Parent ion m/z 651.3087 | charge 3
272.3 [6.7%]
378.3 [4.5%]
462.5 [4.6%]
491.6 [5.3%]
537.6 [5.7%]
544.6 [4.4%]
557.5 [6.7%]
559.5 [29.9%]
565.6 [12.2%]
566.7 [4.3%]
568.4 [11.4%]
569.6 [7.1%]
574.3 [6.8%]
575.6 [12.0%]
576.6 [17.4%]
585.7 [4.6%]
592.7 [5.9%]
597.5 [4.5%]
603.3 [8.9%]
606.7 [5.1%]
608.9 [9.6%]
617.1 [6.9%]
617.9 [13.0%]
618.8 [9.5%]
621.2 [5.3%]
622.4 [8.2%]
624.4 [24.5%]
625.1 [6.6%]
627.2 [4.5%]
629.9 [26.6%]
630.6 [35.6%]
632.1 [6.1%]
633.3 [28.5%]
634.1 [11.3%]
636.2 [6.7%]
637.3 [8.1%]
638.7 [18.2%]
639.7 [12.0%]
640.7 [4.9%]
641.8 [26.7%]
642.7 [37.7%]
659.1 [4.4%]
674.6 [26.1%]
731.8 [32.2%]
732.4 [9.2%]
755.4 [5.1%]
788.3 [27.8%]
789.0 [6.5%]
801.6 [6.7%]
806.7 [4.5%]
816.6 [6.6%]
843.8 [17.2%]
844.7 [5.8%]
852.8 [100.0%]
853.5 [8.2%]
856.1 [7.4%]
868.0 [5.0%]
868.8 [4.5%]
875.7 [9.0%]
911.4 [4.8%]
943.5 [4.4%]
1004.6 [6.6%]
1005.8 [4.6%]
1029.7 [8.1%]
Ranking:
* TM(ox)EINPDNSIM(ox)EELRK: 85%
Modifications: oxidation on M2 and oxidation on M11; Molecular formula: C79H134N22O31S2; Theoretical neutral mass: 1950.9027 Da; Matched intensity: 35%; Residues whose order the peaks leave open: N5-D7, N8-K16
What each peak is:
852.8	y(14)++
630.6	b(11)-H2O++
731.8	y(12)++
559.5	y(9)-H2O++
788.3	y(13)++
674.6	y(11)++ or y(5)
617.9	y(15)+++
568.4	y(9)++
378.3	b(3)

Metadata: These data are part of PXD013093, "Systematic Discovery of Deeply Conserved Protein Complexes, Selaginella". Sample origin: Selaginella moellendorffii. Conditions of this sample: run type: fraction series; material: green tissue; extract: native protein extract, size exclusion chromatography; fraction: SEC fraction 03. Proteins were subjected to digestion with trypsin. MS/MS acquired on Orbitrap Fusion Lumos. Fragments were measured at unit resolution, so match them within 0.5 m/z.